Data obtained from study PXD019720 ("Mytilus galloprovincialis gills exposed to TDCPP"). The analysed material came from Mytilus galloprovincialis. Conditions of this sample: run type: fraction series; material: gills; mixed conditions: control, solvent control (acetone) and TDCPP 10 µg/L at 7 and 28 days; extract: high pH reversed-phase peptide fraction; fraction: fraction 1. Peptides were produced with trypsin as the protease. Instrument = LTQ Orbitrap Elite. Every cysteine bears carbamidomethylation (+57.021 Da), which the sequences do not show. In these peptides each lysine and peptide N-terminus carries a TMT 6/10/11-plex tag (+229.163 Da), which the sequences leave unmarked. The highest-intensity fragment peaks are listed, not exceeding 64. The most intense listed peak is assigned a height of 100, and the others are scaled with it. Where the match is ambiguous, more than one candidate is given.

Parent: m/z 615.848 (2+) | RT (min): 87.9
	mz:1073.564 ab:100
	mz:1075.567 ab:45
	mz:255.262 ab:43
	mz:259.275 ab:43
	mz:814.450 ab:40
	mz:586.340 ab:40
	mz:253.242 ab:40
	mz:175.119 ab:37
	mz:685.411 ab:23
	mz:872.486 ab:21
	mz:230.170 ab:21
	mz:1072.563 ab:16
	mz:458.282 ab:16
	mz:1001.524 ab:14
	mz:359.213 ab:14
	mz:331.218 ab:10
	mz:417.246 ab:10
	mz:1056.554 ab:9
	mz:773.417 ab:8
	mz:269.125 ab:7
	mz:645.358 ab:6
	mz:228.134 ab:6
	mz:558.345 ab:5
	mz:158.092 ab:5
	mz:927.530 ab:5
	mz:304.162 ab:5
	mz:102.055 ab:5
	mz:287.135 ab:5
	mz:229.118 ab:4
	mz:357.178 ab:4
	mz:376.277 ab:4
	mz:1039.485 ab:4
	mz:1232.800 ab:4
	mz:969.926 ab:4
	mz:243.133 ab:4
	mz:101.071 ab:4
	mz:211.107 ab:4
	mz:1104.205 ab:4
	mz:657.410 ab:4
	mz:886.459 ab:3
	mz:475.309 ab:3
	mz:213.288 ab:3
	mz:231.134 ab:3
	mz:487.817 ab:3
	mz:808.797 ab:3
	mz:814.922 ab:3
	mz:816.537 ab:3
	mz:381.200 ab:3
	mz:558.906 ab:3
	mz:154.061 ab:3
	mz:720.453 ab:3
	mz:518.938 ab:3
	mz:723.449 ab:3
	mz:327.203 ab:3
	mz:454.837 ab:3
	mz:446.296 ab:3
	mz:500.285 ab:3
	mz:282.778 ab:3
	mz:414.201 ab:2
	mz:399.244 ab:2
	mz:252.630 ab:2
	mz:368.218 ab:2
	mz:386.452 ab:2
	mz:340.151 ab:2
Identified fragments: {"y1 +R": 175.119, "y2 +E": 304.162, "y3 +L": 417.246, "y5 +VE": 645.358, "y6 +Q": 773.417, "y7 +V": 872.486, "b1 +E": 359.213, "b2 +V": 458.282, "b3 +Q": 586.340, "b4 +V": 685.411, "b5 +E": 814.450, "b6 +L": 927.530, "y1-17": 158.092, "y2-17": 287.135, "a1": 331.218, "a3": 558.345, "a4": 657.410, "int VQV": 327.203, "int QVE": 357.178, "immonium Q": 101.071, "immonium E": 102.055, "whole tag": 230.170}
Shortlist:
  EVQVELER | 0.98
Mods: only the fixed ones | Explained intensity: 41% | Backbone bonds with an ion: 7 of 7 | Observed mass: 1229.681 Da | Order not fixed by the main ion series: none